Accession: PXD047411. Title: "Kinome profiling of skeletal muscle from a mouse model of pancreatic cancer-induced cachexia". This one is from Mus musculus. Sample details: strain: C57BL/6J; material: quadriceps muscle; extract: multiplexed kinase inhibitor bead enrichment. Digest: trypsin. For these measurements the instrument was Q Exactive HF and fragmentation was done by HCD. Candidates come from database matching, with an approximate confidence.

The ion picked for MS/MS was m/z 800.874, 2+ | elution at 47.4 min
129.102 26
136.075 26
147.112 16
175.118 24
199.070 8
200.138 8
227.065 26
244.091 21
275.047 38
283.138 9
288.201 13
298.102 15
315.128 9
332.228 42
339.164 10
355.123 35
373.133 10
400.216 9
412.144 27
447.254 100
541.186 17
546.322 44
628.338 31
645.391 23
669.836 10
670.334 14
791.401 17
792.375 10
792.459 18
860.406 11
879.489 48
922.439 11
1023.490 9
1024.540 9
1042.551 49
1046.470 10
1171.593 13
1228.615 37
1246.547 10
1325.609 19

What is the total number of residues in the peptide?
It contains 14 residues.

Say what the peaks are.
147.112  y1
332.228  y3
447.254  y4
546.322  y5
645.391  y6
792.459  y7
879.489  y8
1042.551  y9
1171.593  y10
1228.615  y11
373.133  b3
129.102  y1-H2O
1024.540  y9-H2O
669.836  y12-H2O++
227.065  b2-H2O
355.123  b3-H2O
412.144  b4-H2O
541.186  b5-H2O
244.091  internal-DQ
315.128  internal-QGE
400.216  internal-VDGK
136.075  immonium Y
670.334  y12-H2O++ iso1

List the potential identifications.
EDQGEYSFVVDGKK, very strong, 99%

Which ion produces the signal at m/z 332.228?
m/z 332.228 corresponds to y3, i.e. the last 3 residues (GKK), charge 1+.

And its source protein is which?
Titin (Ttn, A2ASS6), residues 2337 to 2350.

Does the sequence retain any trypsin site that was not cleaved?
Missed cleavage count: 1; located after K13.